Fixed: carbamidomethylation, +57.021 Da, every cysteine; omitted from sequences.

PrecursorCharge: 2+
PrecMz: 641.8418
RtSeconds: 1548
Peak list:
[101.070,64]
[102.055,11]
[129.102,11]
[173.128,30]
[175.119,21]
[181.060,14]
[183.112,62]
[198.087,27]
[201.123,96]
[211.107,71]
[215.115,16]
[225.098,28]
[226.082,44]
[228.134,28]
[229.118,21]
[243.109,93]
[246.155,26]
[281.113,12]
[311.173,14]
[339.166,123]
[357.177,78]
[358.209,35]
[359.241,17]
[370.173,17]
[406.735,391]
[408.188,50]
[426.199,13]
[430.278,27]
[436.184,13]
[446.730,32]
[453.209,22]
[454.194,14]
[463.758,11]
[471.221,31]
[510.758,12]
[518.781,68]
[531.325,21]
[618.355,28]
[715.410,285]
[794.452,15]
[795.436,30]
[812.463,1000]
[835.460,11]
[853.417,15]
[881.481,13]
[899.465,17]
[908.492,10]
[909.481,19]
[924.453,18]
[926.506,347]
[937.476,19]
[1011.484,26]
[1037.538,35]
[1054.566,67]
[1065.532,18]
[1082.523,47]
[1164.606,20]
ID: EVQNPPSTAIAR - 99%
Precursor mass error: +1.0 ppm
Backbone bonds with an ion: 10 of 11
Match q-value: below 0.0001
From protein: Replication factor C subunit 1 (TGME49_235170, S8GEA3)
Protein positions: 367-378
Organism: Toxoplasma gondii
Neutral mass: 1281.669 Da
Order taken from the database: E1-V2
Fragment assignments: y8 (812.46), y8(2+) (406.74), y9 (926.51), y7 (715.41), b3-18 (339.17), a2 (201.12), int QN (243.11), b3 (357.18), b2-18 (211.11), y10-18(2+) (518.78), y10 (1054.57), Imm-Q (101.07), y7(2+) (358.21), b4 (471.22), y8-17 (795.44), int VQ (228.13), y6 (618.36), y4 (430.28), y2 (246.16), b4-18 (453.21), b2 (229.12), y1 (175.12), y5 (531.33), y9-17 (909.48), y3 (359.24), int QN-28 (215.12), y8-18 (794.45), b4-17 (454.19), a1 (102.06), y9(2+) (463.76), y9-18 (908.49)
Another precursor seems to contribute: TVASANSTFSAAR (2+), giving y8 (853.42), y9 (924.45), y10 (1011.48), y11 (1082.52)

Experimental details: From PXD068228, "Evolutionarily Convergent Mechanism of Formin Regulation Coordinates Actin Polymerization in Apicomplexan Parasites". Organism of origin: Toxoplasma gondii ME49. Experimental condition: strain: ME49; extract: in-gel tryptic digest. Peptides were produced with trypsin as the protease. Mass spectrometer used: Orbitrap Eclipse.